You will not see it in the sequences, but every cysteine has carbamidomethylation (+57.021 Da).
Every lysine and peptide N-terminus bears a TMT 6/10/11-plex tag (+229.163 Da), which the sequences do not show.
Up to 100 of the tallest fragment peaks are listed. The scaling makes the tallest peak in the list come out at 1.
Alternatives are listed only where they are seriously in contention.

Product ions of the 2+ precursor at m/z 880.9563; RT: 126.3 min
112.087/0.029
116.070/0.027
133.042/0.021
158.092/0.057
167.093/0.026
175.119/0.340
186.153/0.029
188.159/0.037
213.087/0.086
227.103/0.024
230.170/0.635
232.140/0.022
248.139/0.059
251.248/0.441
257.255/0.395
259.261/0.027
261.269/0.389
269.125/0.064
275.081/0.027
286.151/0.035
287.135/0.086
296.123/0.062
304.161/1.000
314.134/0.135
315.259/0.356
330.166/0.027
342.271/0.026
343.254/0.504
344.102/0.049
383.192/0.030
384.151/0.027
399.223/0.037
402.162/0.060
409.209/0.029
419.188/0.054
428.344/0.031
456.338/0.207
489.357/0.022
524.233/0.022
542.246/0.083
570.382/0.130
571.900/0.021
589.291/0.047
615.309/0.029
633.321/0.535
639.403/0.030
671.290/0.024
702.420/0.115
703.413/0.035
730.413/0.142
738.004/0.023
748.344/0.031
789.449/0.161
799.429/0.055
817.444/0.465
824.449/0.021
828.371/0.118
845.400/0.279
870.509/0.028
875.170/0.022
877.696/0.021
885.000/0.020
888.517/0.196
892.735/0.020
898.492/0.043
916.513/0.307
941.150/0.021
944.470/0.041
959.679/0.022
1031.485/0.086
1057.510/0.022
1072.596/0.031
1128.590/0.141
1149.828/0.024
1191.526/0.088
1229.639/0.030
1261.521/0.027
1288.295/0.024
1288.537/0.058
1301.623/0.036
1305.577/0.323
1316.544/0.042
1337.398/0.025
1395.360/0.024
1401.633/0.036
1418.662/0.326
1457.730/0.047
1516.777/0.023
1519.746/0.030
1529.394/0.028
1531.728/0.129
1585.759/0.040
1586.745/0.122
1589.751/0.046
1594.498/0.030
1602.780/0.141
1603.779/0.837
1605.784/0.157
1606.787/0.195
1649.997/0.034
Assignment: LINCSVPDTIDER
Match confidence: confident, 99%
Monoisotopic mass: 1759.8977 Da; Share of listed intensity explained: 63%; Cleavages seen: 12 of 12; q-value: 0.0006; Organism: Mytilus galloprovincialis; Order not fixed by the main ion series: none
Fragment matches:
imm R-NH3	112.087
imm C(cam)	133.042
y1-NH3+	158.092
y1+	175.119
internal PD	213.087
cleaved tag	230.170
internal NC	275.081
y2-H2O+	286.151
y2-NH3+	287.135
internal PDT-H2O	296.123
y2+	304.161
internal PDT	314.134
a1+	315.259
internal DTI	330.166
b1+	343.254
y3-NH3+	402.162
y3+	419.188
a2+	428.344
b2+	456.338
internal PDTID	542.246
b3+	570.382
y5-H2O+	615.309
y5+	633.321
internal PDTIDE	671.290
a4+	702.420
b4+	730.413
y6+	748.344
a5+	789.449
b5-H2O+	799.429
b5+	817.444
y7-NH3+	828.371
y7+	845.400
a6+	888.517
b6+	916.513
y8+	944.470
b8+	1128.590
y10+	1191.526
b9+	1229.639
y11-NH3+	1288.537
y11+	1305.577
y12-NH3+	1401.633
y12+	1418.662

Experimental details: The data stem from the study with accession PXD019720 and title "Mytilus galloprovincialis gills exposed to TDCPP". Origin (species): Mytilus galloprovincialis. Conditions of this sample: run type: fraction series; material: gills; mixed conditions: control, solvent control (acetone) and TDCPP 10 µg/L at 7 and 28 days; extract: high pH reversed-phase peptide fraction; fraction: fraction 3. The protein sample was treated with trypsin for digestion. Data were collected on LTQ Orbitrap Elite.